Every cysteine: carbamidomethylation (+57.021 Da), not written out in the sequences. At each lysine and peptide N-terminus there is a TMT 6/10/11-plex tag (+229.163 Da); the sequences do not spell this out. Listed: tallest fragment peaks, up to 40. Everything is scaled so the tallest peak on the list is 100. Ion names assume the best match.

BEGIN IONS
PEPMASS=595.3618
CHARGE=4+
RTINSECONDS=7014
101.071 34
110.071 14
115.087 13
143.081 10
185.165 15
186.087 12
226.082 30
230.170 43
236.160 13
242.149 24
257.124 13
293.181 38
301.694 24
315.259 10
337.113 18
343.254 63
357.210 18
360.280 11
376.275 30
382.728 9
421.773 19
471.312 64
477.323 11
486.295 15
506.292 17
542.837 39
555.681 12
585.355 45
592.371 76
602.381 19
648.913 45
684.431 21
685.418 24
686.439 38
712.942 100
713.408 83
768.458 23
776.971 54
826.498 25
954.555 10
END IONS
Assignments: 101.071 is imm Q, 186.087 is int QG, 230.170 is whole tag, 242.149 is int QL, 257.124 is int QGA, 315.259 is a1, 343.254 is b1, 376.275 is y1, 421.773 is y5(2+), 471.312 is b2, 486.295 is y6(2+), 542.837 is y7(2+), 585.355 is b3, 592.371 is y8(2+), 648.913 is y9(2+), 684.431 is y10(2+), 685.418 is a4, 686.439 is y4, 712.942 is y11(2+), 713.408 is b4, 768.458 is y12-17(2+), 776.971 is y12(2+), 826.498 is b5, 954.555 is b6
Shortlist:
  LQNQLQGAIVIERPNVK (almost certain, 99%)
Calculated monoisotopic mass: 2377.4211 Da
Precursor error: -1.3 ppm
Backbone bonds with an ion: 14 of 16
Measured neutral mass: 2377.418 Da
Stretches of unproven order: P14-V16

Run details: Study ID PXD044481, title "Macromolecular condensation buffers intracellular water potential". Biological source: Mus musculus. Experimental condition: material: primary lung fibroblasts; tmt channels: control, hypoosmotic, hyperosmotic, low temperature, high temperature (duplicates) mixed in one run. Proteolysis was carried out with trypsin. Spectra were recorded on Q Exactive using HCD fragmentation.